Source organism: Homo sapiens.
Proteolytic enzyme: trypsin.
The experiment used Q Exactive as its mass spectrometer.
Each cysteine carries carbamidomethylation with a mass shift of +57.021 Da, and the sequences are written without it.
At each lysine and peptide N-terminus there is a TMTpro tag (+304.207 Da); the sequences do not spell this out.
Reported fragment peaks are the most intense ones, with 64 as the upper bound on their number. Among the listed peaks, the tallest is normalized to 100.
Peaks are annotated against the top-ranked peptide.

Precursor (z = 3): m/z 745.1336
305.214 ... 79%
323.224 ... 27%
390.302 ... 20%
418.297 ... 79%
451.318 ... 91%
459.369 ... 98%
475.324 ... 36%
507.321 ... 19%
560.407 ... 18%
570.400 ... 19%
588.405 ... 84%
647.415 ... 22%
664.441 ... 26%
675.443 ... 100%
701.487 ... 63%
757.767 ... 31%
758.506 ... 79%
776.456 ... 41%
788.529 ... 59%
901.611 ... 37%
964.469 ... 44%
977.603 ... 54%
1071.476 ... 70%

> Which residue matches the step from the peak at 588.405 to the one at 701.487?
The step is 113.082; leucine or isoleucine (L/I) has residue mass 113.084 and matches it.

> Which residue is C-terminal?
K (lysine).

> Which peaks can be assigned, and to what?
451.318 (y1 +K); 664.441 (y3 +GR); 977.603 (y6 +AIE); 418.297 (b1 +L); 475.324 (b2 +G); 588.405 (b3 +L); 701.487 (b4 +L); 758.506 (b5 +G); 647.415 (y3-17); 776.456 (y4-17); 390.302 (a1); 560.407 (a3); 305.214 (whole tag)

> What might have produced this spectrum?
LGLLGLANSLAIEGRK
Assignment confidence: 0.99

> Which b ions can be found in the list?
b1, b2, b3, b4 and b5.

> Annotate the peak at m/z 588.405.
m/z 588.405 is labelled b3, which refers to the first 3 residues (LGL), charge 1+.

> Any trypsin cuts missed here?
1, located after R15.

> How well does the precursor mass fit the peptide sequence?
The mass error is -1.1 ppm, as the calculated m/z is 745.1344.